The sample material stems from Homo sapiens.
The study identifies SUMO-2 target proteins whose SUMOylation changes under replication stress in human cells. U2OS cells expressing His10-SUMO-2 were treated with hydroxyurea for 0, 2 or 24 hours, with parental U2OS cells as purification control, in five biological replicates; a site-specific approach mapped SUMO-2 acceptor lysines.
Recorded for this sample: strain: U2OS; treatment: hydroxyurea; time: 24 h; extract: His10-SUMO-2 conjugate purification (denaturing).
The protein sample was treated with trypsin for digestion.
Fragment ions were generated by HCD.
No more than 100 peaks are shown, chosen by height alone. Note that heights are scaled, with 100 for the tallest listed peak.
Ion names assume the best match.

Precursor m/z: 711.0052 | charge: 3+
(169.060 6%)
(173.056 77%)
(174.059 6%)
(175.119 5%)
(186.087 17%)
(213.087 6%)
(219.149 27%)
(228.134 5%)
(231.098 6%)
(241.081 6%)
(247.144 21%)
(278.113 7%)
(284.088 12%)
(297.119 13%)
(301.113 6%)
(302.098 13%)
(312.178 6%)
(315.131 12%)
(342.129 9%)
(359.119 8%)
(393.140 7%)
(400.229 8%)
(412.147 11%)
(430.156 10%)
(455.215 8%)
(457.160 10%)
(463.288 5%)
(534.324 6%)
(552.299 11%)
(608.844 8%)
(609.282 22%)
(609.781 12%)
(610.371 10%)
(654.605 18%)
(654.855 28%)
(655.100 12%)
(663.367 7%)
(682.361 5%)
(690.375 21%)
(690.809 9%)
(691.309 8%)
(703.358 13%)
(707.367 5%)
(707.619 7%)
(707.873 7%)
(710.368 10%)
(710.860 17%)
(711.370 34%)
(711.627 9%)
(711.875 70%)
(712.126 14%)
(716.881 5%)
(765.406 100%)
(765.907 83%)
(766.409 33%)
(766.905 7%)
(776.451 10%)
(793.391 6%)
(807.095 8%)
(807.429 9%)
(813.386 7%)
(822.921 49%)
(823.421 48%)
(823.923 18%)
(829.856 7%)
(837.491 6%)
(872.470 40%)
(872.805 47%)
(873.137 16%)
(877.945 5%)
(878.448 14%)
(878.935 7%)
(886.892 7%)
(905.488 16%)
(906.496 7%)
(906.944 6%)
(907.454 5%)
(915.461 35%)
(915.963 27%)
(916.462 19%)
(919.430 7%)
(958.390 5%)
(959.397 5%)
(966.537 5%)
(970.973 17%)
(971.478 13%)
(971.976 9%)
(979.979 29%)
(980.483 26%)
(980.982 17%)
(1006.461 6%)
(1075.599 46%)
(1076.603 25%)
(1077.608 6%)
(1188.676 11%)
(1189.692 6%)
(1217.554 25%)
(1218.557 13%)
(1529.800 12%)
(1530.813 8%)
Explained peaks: b1+ = 173.06, b1+ M+1 = 174.06, int GQ = 186.09, int DP = 213.09, b2-H2O+ = 284.09, int EGQ-H2O = 297.12, int GQD = 301.11, b2+ = 302.10, int EGQ = 315.13, int PDE = 342.13, b3+ = 359.12, int EGQD = 430.16, int PDEI = 455.22, int DPDE = 457.16, y4+ = 463.29, y5+ = 534.32, y6+ = 663.37, y13-H2O++ = 707.87, y13++ = 716.88, y14++ = 765.41, y14++ M+1 = 765.91, y14++ M+2 = 766.41, y14++ M+3 = 766.91, y7+ = 776.45, y15++ = 822.92, y15++ M+1 = 823.42, y15++ M+2 = 823.92, y16-H2O++ = 877.95, y8+ = 905.49, y8+ M+1 = 906.50, y17-NH3++ = 906.94, y17++ = 915.46, y17++ M+1 = 915.96, y17++ M+2 = 916.46, y18-H2O++ = 970.97, y18-H2O++ M+1 = 971.48, y18-H2O++ M+2 = 971.98, y18++ = 979.98, y18++ M+1 = 980.48, y18++ M+2 = 980.98, y10+ = 1075.60, y10+ M+1 = 1076.60, y10+ M+2 = 1077.61, y11+ = 1188.68, y14+ = 1529.80, y14+ M+1 = 1530.81
First choice: (carb)-EEGQDPDEIGIELEATSKK, confident, 99%
PTMs: carbamylation on the N-terminus | Calculated mass: 2129.9964 Da | Explained intensity: 56% | Cleavages seen: 13 of 18 | Taxon: Homo sapiens | Stretches of unproven order: D7-E8, G10-I11, T16-K19